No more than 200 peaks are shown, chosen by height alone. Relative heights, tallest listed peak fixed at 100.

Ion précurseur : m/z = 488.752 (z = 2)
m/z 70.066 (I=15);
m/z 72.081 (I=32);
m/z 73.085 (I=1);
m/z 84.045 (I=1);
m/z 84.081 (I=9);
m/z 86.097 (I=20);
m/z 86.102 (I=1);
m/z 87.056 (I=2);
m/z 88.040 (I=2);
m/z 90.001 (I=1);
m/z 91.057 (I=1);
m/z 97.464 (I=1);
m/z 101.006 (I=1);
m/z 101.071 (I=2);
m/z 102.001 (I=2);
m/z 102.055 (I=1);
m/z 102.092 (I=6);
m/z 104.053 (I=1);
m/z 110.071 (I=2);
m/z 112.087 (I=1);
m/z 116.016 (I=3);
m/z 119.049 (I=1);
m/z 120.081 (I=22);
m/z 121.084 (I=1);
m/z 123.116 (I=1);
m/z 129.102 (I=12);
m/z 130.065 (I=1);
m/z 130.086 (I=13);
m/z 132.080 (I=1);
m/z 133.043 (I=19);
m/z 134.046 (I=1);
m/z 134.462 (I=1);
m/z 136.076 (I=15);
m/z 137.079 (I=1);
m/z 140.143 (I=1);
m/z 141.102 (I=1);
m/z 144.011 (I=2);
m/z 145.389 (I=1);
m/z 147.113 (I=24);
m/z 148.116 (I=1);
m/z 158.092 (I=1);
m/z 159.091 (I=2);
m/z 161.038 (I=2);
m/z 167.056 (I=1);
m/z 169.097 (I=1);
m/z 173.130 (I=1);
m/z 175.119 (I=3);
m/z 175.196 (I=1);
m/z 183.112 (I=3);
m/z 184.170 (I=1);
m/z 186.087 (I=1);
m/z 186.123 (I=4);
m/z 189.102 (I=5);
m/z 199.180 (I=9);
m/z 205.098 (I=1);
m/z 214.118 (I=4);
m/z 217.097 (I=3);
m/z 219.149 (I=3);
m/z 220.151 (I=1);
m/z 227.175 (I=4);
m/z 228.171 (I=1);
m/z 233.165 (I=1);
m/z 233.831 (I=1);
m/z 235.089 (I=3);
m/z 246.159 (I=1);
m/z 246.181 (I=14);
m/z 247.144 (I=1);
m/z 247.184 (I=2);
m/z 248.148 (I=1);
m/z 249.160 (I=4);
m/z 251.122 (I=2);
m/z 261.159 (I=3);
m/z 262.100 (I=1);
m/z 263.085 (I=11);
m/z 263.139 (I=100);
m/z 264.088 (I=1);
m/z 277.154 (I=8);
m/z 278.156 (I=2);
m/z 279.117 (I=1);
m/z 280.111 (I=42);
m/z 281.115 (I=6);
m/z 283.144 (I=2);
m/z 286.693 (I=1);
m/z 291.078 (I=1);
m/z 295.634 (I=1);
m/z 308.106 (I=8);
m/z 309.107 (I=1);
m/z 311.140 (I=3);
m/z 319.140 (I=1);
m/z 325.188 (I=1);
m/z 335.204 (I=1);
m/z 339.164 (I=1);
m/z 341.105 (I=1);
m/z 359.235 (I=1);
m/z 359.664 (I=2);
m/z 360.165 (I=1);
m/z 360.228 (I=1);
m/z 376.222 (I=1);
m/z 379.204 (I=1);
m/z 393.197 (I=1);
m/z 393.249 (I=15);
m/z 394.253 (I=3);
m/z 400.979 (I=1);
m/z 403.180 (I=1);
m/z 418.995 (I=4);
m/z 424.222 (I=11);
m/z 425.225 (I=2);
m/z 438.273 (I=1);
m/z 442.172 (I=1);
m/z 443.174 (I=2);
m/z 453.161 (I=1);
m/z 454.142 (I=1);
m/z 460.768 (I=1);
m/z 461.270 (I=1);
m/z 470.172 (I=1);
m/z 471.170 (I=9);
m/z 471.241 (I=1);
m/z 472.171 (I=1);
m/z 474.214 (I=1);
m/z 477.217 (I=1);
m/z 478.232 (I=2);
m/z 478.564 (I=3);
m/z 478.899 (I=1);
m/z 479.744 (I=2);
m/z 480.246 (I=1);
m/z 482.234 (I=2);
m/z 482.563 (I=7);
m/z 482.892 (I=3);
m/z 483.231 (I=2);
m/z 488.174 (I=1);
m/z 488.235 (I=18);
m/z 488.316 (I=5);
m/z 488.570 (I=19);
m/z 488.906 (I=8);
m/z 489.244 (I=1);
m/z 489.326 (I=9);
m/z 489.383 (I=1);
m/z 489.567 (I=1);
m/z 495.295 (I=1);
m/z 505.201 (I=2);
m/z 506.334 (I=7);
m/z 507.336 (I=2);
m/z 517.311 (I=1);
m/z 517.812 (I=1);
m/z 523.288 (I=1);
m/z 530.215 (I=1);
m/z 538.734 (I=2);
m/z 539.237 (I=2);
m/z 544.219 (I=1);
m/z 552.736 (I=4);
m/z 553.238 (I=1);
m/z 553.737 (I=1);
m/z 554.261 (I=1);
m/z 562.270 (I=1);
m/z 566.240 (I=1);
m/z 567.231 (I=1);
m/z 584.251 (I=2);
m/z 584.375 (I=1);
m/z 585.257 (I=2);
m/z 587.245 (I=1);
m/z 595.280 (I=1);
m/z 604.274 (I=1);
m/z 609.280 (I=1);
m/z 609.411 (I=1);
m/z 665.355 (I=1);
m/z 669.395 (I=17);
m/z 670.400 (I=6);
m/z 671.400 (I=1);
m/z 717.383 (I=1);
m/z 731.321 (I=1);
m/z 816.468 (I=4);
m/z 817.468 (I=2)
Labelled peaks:
147.113  y1 +K
246.181  y2 +V
393.249  y3 +F
506.334  y4 +I
669.395  y5 +Y
335.204  y5(2+)
816.468  y6 +F
308.106  b2 +C[+57.0215]F
471.170  b3 +Y
584.251  b4 +I
731.321  b5 +F
129.102  y1-H2O
130.086  y1-NH3
228.171  y2-H2O
376.222  y3-NH3
488.316  y4-H2O
453.161  b3-H2O
566.240  b4-H2O
133.043  a1
280.111  a2
443.174  a3
479.744  p-H2O(2+)
219.149  int FV-CO
233.165  int IF-CO
247.144  int FV
249.160  int YI-CO
261.159  int IF
277.154  int YI
283.144  int FY-CO
311.140  int FY
360.228  int IFV
424.222  int FYI
523.288  int YIFV
72.081  imm(V)
84.081  imm(K-NH3)
86.097  imm(L/I)
120.081  imm(F)
136.076  imm(Y)
73.085  imm(V) iso1
121.084  imm(F) iso1
134.046  a1 iso1
137.079  imm(Y) iso1
148.116  y1 iso1
220.151  int FV-CO iso1
247.184  y2 iso1
278.156  int YI iso1
281.115  a2 iso1
309.107  b2 iso1
394.253  y3 iso1
425.225  int FYI iso1
472.171  b3 iso1
480.246  p-H2O(2+) iso1
507.336  y4 iso1
670.400  y5 iso1
671.400  y5 iso2
817.468  y6 iso1
Peptide call: C[+57.0215]FYIFVK (confident, 99%)
Calculated mass: 975.4888 Da
Backbone bonds with an ion: 6 of 6
Measured neutral mass: 975.489 Da

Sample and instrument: Sample source (organism): Homo sapiens. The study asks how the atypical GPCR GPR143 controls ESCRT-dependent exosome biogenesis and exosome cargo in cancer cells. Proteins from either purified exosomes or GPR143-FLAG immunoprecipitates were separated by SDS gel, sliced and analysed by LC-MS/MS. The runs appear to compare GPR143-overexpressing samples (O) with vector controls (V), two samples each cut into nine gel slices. Spectra were acquired on Q Exactive.